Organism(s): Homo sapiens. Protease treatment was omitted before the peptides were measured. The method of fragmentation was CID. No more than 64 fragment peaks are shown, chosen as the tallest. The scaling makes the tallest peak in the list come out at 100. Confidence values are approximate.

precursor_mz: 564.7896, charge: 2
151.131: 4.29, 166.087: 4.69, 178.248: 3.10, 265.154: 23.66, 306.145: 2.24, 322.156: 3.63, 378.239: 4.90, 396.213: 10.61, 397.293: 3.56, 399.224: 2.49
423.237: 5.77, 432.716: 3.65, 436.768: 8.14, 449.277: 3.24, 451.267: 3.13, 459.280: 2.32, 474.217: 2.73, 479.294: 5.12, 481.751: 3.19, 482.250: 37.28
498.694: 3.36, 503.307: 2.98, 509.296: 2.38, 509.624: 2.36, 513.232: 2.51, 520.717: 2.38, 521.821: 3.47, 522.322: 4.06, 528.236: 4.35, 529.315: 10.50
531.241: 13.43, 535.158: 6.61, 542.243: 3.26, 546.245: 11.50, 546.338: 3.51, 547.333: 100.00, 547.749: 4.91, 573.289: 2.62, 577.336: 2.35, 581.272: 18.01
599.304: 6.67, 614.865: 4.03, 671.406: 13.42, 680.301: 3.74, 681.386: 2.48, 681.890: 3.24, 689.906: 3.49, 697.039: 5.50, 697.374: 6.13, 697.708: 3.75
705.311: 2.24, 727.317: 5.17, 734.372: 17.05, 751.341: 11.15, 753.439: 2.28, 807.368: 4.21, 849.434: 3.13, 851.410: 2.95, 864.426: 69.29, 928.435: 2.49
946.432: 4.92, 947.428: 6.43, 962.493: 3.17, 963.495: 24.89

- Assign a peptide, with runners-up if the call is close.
  YYPQQAIVF [99%]

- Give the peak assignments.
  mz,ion
166.087,y1 +F
265.154,y2 +V
378.239,y3 +I
449.277,y4 +A
577.336,y5 +Q
680.301,b5
751.341,b6 +A
864.426,b7 +I
963.495,b8 +V

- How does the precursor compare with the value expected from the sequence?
  Theoretical m/z 564.7898; mass error -0.4 ppm.

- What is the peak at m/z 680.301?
  m/z 680.301: b5, the first 5 residues (YYPQQ), charge 1+.

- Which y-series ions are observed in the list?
  y1, y2, y3, y4 and y5.

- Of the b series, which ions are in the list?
  b5, b6, b7 and b8.